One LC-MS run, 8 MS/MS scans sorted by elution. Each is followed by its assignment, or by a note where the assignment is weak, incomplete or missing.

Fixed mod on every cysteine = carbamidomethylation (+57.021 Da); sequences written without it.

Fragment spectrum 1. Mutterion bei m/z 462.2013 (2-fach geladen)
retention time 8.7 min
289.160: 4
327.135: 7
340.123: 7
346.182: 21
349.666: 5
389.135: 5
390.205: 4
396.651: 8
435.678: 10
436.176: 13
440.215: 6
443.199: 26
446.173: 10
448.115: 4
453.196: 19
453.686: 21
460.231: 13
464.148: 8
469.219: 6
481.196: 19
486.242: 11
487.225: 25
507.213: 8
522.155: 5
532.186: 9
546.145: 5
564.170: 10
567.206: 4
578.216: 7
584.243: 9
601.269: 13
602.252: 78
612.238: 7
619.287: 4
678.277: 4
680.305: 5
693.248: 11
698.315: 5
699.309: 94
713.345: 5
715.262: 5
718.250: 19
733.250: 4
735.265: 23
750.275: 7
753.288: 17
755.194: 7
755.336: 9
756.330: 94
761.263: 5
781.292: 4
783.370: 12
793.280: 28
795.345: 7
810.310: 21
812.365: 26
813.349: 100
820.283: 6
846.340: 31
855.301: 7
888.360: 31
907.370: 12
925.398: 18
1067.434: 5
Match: no peptide assigned
Neutral mass: 922.388 Da

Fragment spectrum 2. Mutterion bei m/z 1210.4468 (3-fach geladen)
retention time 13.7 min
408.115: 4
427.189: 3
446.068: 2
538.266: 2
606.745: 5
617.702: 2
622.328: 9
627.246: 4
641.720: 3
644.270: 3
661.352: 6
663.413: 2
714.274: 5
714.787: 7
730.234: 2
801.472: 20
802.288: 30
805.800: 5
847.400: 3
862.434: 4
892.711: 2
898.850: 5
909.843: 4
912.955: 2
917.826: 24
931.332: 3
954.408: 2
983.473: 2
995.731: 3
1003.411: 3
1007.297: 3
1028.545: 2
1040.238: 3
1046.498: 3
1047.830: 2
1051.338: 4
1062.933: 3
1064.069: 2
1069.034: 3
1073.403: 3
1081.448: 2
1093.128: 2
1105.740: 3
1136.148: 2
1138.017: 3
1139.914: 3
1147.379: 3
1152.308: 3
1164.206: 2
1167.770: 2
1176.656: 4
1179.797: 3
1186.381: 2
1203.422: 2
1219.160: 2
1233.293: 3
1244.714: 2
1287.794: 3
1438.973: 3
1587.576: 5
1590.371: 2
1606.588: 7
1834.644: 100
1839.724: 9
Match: no confident match
Neutral mass: 3628.319 Da

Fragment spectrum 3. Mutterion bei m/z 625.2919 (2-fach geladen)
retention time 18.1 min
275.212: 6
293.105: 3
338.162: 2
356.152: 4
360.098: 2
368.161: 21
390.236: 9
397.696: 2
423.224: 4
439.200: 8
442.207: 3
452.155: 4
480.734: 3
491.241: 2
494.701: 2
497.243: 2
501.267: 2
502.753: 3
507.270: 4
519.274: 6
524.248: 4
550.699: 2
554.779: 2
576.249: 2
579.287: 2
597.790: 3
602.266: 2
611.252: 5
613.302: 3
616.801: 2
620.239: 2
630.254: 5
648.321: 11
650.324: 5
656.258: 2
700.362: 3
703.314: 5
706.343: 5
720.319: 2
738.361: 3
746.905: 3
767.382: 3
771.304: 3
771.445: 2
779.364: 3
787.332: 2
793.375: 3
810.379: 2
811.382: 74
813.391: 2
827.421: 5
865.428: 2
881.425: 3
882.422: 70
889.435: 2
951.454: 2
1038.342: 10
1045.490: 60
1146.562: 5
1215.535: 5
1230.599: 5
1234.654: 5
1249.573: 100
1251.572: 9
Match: no peptide assigned
Neutral mass: 1248.569 Da

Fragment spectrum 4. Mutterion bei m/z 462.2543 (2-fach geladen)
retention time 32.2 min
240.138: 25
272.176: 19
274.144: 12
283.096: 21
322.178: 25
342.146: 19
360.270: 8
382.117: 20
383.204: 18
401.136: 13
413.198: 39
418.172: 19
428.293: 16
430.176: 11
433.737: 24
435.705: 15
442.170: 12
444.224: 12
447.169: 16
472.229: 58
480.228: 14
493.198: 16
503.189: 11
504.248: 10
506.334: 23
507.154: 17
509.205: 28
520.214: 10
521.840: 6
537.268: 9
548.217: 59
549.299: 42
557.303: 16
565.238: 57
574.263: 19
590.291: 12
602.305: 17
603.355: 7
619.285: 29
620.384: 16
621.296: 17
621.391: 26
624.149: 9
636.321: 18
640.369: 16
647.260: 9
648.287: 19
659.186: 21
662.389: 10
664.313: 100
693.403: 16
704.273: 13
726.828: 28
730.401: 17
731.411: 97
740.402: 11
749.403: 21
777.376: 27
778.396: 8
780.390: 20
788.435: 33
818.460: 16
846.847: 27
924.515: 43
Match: none found
Neutral mass: 922.494 Da

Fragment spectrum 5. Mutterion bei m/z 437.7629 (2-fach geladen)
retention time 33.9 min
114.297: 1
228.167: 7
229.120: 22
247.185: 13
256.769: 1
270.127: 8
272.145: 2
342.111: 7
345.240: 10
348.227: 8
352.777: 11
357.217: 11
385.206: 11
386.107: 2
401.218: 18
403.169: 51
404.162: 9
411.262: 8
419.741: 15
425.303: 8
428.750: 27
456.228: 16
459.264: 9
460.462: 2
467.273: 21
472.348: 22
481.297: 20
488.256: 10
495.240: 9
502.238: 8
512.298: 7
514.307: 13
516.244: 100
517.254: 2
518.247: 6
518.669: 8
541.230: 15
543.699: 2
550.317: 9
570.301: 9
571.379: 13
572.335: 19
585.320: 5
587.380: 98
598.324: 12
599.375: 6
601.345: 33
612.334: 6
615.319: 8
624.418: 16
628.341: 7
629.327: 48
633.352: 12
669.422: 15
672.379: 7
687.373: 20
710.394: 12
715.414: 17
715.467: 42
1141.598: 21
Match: not identified
Neutral mass: 873.511 Da

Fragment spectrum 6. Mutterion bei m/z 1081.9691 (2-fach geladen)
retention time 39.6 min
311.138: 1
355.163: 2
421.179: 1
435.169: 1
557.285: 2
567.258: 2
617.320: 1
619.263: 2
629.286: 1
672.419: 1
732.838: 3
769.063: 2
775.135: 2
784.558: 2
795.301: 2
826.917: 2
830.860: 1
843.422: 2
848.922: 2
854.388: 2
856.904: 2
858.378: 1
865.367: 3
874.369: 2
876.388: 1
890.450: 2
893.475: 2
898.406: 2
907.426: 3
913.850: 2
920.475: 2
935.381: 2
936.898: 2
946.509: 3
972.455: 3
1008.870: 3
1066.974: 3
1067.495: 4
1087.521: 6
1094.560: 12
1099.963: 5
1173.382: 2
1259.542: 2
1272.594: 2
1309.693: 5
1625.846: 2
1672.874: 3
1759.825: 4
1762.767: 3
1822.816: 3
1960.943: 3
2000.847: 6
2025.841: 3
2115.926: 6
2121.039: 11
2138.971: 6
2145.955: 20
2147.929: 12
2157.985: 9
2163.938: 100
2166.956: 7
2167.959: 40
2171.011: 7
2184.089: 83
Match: no confident match
Neutral mass: 2161.924 Da

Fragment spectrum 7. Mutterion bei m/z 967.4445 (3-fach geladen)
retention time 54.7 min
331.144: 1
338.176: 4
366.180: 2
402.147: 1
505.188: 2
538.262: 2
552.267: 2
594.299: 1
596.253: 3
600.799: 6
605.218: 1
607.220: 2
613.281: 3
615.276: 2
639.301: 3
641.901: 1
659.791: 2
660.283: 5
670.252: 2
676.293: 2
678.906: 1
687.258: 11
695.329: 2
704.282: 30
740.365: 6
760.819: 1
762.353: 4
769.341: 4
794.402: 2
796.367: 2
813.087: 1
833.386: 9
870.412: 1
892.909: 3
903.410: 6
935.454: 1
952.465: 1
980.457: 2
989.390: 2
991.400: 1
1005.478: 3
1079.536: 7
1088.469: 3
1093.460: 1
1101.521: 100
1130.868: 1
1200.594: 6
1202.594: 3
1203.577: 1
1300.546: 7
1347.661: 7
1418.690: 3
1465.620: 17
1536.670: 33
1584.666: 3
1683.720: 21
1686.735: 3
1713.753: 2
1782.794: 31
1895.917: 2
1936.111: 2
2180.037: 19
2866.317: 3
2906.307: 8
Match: no peptide assigned
Neutral mass: 2899.312 Da

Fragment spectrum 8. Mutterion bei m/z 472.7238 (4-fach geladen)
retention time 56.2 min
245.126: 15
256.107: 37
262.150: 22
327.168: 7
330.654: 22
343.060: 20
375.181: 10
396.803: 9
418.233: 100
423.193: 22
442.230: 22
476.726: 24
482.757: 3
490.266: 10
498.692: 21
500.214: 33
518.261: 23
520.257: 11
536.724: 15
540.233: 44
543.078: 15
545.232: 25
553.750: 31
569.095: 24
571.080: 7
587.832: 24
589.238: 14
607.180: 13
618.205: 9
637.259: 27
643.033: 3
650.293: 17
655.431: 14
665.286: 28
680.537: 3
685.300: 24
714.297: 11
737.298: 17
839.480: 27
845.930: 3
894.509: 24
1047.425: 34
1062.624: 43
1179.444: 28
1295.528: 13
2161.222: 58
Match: no reliable match
Neutral mass: 1886.866 Da

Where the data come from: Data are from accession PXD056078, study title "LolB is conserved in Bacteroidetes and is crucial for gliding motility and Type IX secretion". Organism of origin: Flavobacterium johnsoniae. Outer membrane fractions of Flavobacterium johnsoniae wild type and lolA1 or lolB1 deletion strains grown in rich CYE medium were compared by label-free proteomics. The aim was to see which outer membrane proteins and lipoproteins, especially gliding and Type IX secretion components, depend on LolA1 and LolB1. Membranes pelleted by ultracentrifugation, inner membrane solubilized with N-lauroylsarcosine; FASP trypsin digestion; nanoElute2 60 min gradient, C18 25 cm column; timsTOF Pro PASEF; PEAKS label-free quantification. Proteins were proteolysed with trypsin. Mass spectrometer used: timsTOF Pro.